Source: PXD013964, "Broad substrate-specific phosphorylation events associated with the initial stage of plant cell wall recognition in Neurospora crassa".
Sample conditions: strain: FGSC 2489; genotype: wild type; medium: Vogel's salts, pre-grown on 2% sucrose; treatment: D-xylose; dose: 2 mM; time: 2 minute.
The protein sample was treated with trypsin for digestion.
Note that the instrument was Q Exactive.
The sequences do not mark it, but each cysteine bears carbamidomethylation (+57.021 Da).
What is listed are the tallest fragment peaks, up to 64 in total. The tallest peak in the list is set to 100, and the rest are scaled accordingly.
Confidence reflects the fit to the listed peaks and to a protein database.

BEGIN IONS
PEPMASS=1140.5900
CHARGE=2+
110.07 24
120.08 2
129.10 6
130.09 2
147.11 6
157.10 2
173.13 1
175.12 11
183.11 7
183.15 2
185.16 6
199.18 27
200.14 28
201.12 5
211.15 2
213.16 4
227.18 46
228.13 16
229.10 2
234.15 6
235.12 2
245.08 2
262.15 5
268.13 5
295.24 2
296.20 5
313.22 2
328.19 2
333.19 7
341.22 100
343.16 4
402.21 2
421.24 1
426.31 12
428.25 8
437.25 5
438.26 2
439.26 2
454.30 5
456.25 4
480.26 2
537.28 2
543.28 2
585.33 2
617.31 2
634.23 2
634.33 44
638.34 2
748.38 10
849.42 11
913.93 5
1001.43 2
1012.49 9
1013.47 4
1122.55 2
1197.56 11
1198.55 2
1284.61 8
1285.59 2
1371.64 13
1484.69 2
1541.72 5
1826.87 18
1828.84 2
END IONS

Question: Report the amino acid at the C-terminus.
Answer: R (arginine).

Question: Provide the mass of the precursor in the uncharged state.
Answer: The neutral mass is 2279.165 Da, from (m/z − 1.00728) × 2.

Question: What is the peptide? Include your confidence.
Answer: {"LLNIPSTGLSSGQYTNPGFASR": 0.99}

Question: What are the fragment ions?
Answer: 175.12 = y1, 262.15 = y2, 333.19 = y3, 480.26 = y4, 537.28 = y5, 634.33 = y6, 748.38 = y7, 849.42 = y8, 1012.49 = y9, 1197.56 = y11, 1284.61 = y12, 1371.64 = y13, 1541.72 = y15, 1826.87 = y18, 913.93 = y18^2+, 227.18 = b2, 341.22 = b3, 454.30 = b4, 617.31 = y6-17, 199.18 = a2, 313.22 = a3, 426.31 = a4, 173.13 = LS-28 internal, 183.11 = LS-18 internal, 183.15 = IP-28 internal, 200.14 = LN-28 internal, 201.12 = LS internal, 211.15 = IP internal, 228.13 = LN internal, 343.16 = PSTG internal, 456.25 = PSTGL internal, 543.28 = PSTGLS internal, 120.08 = imm(F)

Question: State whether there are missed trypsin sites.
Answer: None.

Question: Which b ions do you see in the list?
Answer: b2, b3 and b4.